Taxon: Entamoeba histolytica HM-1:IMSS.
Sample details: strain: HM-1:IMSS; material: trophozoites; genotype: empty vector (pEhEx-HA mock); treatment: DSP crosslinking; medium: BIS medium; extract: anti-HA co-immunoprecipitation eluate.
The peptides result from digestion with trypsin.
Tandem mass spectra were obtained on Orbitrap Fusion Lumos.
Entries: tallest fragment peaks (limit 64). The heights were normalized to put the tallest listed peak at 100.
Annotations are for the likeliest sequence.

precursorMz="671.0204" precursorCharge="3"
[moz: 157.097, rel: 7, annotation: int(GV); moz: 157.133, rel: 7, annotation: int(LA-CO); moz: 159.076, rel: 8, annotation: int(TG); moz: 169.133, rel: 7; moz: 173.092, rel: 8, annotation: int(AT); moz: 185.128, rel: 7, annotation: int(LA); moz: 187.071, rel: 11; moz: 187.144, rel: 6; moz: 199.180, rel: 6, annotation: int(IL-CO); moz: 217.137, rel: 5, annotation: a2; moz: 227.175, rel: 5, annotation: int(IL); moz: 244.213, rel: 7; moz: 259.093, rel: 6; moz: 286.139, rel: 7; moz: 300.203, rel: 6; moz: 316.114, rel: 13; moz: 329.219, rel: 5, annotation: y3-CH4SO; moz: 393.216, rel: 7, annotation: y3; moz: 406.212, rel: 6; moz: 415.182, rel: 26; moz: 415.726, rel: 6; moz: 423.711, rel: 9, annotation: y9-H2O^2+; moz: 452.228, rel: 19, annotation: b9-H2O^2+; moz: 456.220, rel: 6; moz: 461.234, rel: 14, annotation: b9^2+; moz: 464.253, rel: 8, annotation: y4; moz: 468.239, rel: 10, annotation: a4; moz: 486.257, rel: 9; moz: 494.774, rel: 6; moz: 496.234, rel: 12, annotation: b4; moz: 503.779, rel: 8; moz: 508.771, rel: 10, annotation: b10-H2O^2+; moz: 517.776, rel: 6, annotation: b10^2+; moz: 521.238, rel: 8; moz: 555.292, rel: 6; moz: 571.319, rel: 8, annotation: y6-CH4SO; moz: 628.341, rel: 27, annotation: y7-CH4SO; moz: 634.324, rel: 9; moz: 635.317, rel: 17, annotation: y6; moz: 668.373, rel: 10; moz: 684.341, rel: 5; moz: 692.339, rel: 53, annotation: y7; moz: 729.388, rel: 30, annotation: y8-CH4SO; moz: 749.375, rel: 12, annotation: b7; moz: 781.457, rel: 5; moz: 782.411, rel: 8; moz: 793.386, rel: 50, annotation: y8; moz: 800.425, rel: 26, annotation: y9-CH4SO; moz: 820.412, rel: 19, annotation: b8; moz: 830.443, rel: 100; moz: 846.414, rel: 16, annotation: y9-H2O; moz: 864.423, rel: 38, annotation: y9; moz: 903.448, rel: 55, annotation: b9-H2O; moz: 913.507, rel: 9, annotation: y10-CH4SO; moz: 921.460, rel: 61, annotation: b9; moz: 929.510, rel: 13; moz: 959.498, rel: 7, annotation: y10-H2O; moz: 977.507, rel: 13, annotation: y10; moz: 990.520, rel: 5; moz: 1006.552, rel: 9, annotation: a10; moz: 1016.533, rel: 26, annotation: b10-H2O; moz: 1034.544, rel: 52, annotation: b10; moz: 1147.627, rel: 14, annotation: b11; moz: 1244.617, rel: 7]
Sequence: LMNHPGVATILATGGNAM(+15.99)VK (prob. 0.99)
Modifications: oxidation on M18
Elemental formula: C86H147N25O26S2
Theoretical neutral mass: 2010.0391 Da
Cleavages seen: 11 of 19